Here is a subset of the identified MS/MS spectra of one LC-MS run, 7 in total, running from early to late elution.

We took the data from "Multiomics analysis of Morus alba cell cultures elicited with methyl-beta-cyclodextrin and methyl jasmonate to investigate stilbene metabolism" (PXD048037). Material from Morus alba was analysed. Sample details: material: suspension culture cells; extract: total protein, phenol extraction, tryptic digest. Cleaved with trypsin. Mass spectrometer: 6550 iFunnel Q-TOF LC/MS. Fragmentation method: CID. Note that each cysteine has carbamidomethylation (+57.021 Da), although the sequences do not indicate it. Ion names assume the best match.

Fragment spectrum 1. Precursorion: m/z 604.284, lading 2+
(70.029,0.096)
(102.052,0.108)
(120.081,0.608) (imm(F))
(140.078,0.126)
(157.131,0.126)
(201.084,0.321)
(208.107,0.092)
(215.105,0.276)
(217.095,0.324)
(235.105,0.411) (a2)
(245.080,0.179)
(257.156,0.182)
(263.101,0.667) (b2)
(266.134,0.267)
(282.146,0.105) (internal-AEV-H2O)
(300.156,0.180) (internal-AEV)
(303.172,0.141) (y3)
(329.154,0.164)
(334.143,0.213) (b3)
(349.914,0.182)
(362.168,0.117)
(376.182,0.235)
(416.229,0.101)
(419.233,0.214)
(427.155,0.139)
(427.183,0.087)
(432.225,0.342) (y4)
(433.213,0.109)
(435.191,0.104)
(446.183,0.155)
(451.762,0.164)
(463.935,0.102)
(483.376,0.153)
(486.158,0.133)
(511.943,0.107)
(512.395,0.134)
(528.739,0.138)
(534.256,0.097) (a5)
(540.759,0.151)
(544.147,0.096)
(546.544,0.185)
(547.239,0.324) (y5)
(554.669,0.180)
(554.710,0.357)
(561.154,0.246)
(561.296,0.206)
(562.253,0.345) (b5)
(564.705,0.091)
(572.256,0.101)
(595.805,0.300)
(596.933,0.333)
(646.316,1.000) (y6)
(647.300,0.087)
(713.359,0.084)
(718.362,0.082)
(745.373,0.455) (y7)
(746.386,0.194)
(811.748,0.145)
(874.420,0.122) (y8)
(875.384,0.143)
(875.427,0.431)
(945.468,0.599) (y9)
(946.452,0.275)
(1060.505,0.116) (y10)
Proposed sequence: FDAEVVDEAGR (firm)
Theoretical neutral mass: 1206.5517 Da | Explained intensity: 41%

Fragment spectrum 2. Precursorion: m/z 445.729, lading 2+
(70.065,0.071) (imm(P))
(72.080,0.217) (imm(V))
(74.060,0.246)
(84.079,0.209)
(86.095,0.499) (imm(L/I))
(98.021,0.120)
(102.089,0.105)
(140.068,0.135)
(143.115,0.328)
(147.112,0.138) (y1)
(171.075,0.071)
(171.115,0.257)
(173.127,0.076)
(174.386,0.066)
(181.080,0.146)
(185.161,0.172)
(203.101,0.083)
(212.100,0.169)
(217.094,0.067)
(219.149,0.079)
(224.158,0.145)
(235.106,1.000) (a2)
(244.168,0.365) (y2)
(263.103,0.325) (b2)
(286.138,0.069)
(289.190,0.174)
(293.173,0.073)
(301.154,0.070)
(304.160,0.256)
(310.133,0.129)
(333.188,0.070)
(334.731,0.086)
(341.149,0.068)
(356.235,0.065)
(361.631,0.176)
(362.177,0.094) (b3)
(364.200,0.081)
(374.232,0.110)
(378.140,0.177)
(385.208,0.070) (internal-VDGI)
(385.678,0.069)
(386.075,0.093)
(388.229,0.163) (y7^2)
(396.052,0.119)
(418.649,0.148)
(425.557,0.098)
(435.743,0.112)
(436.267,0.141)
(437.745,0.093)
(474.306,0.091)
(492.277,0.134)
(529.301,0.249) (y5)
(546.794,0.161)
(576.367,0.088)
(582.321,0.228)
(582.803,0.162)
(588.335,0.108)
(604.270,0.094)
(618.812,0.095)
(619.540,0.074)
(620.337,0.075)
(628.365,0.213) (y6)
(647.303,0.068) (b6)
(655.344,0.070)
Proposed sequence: DFVDGIPK (good)
Theoretical neutral mass: 889.4545 Da | Explained intensity: 35%

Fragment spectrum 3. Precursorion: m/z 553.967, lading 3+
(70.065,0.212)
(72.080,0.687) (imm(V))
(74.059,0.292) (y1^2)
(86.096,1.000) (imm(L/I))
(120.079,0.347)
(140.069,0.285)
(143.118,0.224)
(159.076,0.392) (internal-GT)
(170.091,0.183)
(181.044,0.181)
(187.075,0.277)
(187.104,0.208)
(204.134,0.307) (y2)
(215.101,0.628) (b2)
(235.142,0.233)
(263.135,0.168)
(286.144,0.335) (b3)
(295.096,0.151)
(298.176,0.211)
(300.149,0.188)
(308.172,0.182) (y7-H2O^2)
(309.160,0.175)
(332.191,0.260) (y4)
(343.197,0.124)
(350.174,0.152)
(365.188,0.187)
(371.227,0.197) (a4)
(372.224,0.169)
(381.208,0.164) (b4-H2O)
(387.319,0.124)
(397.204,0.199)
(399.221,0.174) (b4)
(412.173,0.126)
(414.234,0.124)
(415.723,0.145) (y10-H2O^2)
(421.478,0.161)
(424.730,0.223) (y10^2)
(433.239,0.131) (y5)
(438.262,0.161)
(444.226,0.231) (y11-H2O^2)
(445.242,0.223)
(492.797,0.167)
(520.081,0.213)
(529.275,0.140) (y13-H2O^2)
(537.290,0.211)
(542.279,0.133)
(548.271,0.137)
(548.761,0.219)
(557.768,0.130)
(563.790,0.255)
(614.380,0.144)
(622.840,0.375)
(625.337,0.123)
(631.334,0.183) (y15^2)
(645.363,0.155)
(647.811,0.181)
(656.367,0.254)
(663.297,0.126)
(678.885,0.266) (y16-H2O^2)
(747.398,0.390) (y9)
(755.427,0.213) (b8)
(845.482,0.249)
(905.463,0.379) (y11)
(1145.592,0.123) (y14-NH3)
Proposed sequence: VDALVSGIGTGGTVTGAGK (firm)
Theoretical neutral mass: 1658.8839 Da | Explained intensity: 47%

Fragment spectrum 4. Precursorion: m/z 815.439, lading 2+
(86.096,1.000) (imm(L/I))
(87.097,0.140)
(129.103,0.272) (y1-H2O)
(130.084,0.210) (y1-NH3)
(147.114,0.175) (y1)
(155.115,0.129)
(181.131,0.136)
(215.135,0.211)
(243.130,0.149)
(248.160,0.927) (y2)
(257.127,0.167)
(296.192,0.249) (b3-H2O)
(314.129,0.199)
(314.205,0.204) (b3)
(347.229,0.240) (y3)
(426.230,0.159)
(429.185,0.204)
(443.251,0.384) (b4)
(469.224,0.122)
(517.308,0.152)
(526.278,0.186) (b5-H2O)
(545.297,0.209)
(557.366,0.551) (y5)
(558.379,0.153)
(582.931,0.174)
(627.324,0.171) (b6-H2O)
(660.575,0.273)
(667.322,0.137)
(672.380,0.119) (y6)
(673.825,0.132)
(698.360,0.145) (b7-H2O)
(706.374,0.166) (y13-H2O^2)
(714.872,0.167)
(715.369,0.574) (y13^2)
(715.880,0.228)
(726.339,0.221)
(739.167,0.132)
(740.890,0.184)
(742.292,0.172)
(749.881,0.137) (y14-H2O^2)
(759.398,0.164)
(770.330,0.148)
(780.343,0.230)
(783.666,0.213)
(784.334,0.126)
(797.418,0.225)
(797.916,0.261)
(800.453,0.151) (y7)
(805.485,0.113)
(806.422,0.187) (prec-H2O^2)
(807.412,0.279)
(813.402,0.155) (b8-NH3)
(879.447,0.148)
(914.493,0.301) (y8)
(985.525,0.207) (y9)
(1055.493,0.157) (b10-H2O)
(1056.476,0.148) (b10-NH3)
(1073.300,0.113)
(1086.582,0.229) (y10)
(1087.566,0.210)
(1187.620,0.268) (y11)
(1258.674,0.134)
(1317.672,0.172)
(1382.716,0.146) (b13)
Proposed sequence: LSIETTANQDPLVTK (firm)
Theoretical neutral mass: 1628.8621 Da | Explained intensity: 54%

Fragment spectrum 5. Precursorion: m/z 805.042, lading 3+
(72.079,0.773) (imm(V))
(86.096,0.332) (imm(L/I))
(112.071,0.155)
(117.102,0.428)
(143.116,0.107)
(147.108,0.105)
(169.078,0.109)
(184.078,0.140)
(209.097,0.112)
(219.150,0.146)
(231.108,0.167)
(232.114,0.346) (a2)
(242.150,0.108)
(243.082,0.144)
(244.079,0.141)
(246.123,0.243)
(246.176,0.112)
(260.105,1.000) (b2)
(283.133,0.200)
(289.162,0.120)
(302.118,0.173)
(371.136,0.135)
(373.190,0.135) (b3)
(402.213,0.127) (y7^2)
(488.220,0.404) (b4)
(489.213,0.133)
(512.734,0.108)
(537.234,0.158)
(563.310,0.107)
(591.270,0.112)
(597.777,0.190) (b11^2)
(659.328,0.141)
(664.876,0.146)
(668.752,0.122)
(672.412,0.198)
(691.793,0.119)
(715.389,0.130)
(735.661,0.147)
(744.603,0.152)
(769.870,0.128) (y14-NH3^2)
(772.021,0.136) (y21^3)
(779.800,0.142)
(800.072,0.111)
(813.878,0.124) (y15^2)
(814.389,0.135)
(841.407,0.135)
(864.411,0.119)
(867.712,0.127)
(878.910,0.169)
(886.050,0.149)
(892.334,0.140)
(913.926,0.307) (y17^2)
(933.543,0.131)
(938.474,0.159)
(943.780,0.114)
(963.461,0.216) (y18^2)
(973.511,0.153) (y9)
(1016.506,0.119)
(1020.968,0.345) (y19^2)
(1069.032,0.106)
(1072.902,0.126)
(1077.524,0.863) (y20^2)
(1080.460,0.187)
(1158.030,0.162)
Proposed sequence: VCLDVAEAQHAMDGLDWQGAVK (good)
Theoretical neutral mass: 2412.1202 Da | Explained intensity: 45%

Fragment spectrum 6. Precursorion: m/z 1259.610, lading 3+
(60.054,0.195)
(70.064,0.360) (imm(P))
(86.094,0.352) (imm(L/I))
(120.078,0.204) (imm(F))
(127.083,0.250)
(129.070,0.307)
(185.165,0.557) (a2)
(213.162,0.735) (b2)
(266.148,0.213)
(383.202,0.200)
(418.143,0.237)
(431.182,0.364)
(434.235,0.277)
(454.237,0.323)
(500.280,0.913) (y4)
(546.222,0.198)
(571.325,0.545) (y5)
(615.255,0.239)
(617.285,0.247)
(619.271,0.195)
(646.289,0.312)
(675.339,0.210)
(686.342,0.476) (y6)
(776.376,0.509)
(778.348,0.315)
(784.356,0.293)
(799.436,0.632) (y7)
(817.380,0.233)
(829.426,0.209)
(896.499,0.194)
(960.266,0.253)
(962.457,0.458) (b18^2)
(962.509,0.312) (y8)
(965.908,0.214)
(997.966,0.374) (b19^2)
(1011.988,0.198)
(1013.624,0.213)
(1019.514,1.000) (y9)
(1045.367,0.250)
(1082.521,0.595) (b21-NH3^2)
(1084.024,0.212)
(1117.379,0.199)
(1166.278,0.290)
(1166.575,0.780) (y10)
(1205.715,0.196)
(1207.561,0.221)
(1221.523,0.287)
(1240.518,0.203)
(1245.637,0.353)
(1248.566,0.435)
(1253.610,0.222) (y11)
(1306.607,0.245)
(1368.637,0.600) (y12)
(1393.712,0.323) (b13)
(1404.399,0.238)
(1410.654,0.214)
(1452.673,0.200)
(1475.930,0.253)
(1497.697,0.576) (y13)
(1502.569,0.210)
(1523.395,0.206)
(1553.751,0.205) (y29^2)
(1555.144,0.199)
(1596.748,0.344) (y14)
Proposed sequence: LVTVEEGFPQHGVGAEICASVVEDSFGYLDAPVER (good)
Theoretical neutral mass: 3775.8040 Da | Explained intensity: 49%

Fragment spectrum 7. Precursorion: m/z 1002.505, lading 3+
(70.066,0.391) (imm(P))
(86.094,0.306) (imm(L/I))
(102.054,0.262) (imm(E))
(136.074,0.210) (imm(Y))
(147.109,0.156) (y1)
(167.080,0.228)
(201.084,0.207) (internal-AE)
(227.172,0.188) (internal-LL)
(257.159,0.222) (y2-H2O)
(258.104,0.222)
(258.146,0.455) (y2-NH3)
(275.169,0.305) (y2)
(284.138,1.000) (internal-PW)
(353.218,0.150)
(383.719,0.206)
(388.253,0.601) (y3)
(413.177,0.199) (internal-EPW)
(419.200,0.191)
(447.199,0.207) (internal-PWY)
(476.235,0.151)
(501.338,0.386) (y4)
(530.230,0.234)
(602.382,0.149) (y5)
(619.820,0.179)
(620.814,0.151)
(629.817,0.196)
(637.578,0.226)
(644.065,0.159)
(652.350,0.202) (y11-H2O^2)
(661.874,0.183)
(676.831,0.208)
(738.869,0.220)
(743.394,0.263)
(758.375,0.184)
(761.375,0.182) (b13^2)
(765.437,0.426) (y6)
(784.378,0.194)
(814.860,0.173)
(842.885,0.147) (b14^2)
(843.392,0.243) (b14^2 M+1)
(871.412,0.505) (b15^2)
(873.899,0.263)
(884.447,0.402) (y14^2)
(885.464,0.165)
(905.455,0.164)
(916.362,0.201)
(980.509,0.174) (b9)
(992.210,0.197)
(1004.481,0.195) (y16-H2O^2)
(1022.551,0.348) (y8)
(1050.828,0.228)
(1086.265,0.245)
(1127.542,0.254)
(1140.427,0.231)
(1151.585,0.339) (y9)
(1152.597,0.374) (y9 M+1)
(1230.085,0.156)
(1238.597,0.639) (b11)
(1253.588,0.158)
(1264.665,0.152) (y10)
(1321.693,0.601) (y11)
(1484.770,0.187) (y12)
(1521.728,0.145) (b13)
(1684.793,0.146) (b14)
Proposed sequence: IFSHPDVIAEEPWYGIEQEYTLLQK (firm)
Theoretical neutral mass: 3004.4858 Da | Explained intensity: 64%